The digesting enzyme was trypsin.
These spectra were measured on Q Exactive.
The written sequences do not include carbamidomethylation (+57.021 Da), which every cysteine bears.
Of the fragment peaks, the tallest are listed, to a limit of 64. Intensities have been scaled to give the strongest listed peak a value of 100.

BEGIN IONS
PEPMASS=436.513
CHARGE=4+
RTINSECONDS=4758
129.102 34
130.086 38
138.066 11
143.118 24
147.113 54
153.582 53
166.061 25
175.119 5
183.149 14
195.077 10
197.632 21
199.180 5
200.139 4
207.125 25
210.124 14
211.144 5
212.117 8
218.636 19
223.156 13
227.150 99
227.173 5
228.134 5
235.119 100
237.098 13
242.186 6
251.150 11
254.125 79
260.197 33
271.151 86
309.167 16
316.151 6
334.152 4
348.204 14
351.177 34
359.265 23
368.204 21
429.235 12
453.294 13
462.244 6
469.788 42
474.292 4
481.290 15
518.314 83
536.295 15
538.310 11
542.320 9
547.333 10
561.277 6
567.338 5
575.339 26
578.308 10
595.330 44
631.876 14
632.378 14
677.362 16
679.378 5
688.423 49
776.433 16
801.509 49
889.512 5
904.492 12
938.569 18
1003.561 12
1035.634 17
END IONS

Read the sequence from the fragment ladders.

The neutral mass calculated from the precursor m/z 436.513 and charge 4+ is 1742.023 Da.

y-ion ladder, read starting at the C-terminus, from H2O plus a proton (19.018):
y1 147.113: +128.095 = K
y2 260.197: +113.084 = L/I
y3 359.265: +99.068 = V
y4 474.292: +115.027 = D
y5 575.339: +101.047 = T
y6 688.423: +113.084 = L/I
y7 801.509: +113.086 = L/I
y8 938.569: +137.060 = H
Subtracting the last y ion from MH+: 804.46 = an unassigned stretch

The b ladder begins at 1.007 (a proton) and is read from the N-terminus:
b2 271.151: +270.144 = a mass that would fit N + R
b3 368.204: +97.053 = P
b4 481.290: +113.086 = L/I
b5 538.310: +57.020 = G
b6 595.330: +57.020 = G

Across the two ladders, b 595.330 to the complement of y 938.569: 210.14 = a mass that would fit L/I + P

Reading, N- to C-terminus: (270.144 Da)PLGG(210.14 Da)HLLTDVLK (unresolved stretches are given as masses). L stands for leucine or isoleucine, which have the same mass.

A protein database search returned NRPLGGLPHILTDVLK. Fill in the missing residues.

- NR: calculated 270.144, observed 270.144
- LP: calculated 210.137, observed 210.14
The whole peptide comes to 1742.020 Da, against 1742.023 measured.

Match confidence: 99%
Fragment ions: 129.102: y1-H2O, 130.086: y1-NH3, 147.113: y1, 183.149: internal-PL-CO, 207.125: internal-PH-CO, 211.144: internal-PL, 223.156: internal-HI-CO, 228.134: internal-LGG, 235.119: internal-PH, 242.186: y2-H2O, 251.150: internal-HI, 254.125: b2-NH3, 260.197: y2, 271.151: b2, 316.151: internal-TDV, 348.204: internal-LPH, 351.177: b3-NH3, 359.265: y3, 368.204: b3, 429.235: internal-LTDV, 453.294: a4, 469.788: y8²⁺, 474.292: y4, 481.290: b4, 518.314: y9²⁺, 538.310: b5, 567.338: a6, 575.339: y5, 578.308: b6-NH3, 595.330: b6, 631.876: y12²⁺, 632.378: y12²⁺ isotope, 677.362: internal-PHILTD, 688.423: y6, 801.509: y7, 938.569: y8